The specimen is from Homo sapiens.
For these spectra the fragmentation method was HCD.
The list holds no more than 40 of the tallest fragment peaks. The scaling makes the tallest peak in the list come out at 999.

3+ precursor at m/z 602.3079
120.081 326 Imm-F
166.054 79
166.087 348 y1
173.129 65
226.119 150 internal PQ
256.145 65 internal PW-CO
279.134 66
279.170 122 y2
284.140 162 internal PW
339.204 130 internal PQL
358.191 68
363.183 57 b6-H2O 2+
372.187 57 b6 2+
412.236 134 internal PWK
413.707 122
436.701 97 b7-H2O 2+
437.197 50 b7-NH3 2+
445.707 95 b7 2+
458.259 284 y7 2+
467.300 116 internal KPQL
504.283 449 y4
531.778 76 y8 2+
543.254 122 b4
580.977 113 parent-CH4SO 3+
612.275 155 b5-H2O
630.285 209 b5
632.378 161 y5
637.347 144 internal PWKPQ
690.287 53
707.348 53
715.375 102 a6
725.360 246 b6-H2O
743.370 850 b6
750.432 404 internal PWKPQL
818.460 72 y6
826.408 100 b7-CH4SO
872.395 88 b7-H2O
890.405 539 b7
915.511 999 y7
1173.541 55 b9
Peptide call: ERQESLM(ox)PWKPQLF 0.99
Modifications: oxidation on M7 | Chemical formula: C82H125N21O23S | Precursor mass error: +2.3 ppm | Matched intensity: 93% | Cleavages seen: 9 of 13 | Protein's organism: Homo sapiens | Observed mass: 1803.902 Da | Residues the ladder does not order: E1-E4, P11-Q12